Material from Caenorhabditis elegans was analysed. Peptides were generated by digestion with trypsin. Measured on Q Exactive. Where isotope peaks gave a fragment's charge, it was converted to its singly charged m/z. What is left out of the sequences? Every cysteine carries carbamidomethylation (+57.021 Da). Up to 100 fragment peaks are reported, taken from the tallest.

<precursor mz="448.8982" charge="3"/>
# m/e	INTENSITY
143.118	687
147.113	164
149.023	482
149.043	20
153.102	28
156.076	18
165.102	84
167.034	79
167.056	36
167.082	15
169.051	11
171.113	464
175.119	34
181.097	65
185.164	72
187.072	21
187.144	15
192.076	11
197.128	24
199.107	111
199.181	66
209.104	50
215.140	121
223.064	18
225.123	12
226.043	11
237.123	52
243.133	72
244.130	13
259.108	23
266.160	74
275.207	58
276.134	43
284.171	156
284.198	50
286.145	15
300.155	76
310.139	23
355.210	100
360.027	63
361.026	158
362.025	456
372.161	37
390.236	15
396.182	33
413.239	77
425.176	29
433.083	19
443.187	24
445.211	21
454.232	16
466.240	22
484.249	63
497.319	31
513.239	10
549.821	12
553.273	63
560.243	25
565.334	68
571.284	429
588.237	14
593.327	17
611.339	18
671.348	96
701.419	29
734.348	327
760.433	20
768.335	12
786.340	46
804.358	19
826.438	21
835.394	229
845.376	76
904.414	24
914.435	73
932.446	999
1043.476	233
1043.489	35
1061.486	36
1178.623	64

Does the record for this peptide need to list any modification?
No modification to report.

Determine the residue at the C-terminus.
K, lysine.

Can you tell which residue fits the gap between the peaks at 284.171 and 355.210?
That is a gap of 71.039, so it matches alanine (A) (residue mass 71.037).

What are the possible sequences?
LGIEPTYSEAHK (99%)

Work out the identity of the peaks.
143.118	a2
147.113	y1
153.102	b2-18
171.113	b2
181.097	int(PT-18)
199.107	int(PT)
209.104	int(AH)
215.140	int(IE-28)
225.123	int(IE-18)
243.133	int(IE)
266.160	y2-18
284.171	y2
284.198	b3
286.145	y5^2
300.155	int(GIE)
355.210	y3
413.239	b4
425.176	int(SEAH)
466.240	y4-18
484.249	y4
553.273	y5-18
571.284	y5
593.327	b6-18
611.339	b6
734.348	y6
835.394	y7
914.435	y8-18
932.446	y8
1043.476	y9-18
1061.486	y9

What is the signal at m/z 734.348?
At m/z 734.348: y6, corresponding to the last 6 residues (YSEAHK), charge 1+.

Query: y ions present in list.
y1, y2, y3, y4, y5, y6, y7, y8 and y9.